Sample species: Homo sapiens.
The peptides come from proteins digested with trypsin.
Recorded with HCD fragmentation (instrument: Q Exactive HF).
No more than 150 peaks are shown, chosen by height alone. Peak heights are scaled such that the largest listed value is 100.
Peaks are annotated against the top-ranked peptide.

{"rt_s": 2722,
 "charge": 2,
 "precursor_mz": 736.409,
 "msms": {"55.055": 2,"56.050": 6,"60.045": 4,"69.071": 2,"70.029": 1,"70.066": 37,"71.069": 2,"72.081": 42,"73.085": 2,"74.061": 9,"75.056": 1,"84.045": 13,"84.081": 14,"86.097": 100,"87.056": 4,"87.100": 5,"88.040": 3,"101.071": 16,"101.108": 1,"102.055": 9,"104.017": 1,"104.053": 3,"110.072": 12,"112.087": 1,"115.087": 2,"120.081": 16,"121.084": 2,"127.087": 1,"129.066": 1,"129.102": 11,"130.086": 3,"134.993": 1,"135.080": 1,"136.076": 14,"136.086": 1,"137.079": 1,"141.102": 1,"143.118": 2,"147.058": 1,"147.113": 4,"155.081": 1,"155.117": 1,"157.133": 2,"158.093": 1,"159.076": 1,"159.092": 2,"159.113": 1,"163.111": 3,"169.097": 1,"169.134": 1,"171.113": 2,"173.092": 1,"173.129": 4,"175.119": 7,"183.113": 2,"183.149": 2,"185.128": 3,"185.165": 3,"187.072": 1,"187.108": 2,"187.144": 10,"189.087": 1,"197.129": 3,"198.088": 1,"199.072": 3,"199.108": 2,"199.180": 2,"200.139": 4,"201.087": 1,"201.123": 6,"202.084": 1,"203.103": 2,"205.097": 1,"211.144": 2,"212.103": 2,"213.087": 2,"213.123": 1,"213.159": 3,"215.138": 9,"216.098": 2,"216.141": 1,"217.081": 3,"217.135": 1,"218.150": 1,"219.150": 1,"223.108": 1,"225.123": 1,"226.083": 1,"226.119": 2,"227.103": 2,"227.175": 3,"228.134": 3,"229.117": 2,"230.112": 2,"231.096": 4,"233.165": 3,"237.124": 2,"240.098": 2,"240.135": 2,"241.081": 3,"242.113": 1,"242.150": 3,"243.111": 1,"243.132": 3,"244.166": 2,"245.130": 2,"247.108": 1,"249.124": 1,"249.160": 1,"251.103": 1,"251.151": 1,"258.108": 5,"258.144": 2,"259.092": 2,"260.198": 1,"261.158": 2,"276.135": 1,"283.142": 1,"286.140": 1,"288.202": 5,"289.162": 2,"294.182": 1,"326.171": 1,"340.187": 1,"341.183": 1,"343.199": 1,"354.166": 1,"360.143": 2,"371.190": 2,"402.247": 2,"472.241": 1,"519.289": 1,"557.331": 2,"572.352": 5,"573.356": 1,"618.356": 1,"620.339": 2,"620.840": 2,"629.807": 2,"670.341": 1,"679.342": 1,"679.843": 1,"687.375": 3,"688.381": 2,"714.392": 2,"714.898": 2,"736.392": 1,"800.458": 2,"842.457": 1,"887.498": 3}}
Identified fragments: 175.119 [y1 +R], 289.162 [y2 +N], 402.247 [y3 +L], 572.352 [y5 +GL], 687.375 [y6 +D], 800.458 [y7 +I], 887.498 [y8 +S], 215.138 [b2 +TL], 343.199 [b3 +Q], 472.241 [b4 +E], 158.093 [y1-NH3], 670.341 [y6-NH3], 620.339 [y11-H2O^2], 197.129 [b2-H2O], 326.171 [b3-NH3], 74.061 [a1], 187.144 [a2], 286.140 [int IDG], 371.190 [int LQE], 60.045 [imm(S)], 84.045 [imm(E-H2O)], 86.097 [imm(L/I)], 87.056 [imm(N)], 88.040 [imm(D)], 101.071 [imm(Q)], 102.055 [imm(E)], 112.087 [imm(R-NH3)], 87.100 [imm(L/I) 13C], 216.141 [b2 13C], 573.356 [y5 13C], 620.840 [y11-H2O^2 13C], 688.381 [y6 13C]
First choice: TLQELSIDGLLNR
How sure: 99%
Other possibilities: n/a
Molecular formula: C63H110N18O22
Calculated mass: 1470.8042 Da
Intensity explained: 39%
Backbone bonds with an ion: 10 of 12
Protein: PAX3- and PAX7-binding protein 1 (PAXBP1, Q9Y5B6)
Protein positions: 794-806
Organism: Homo sapiens
Observed mass: 1470.803 Da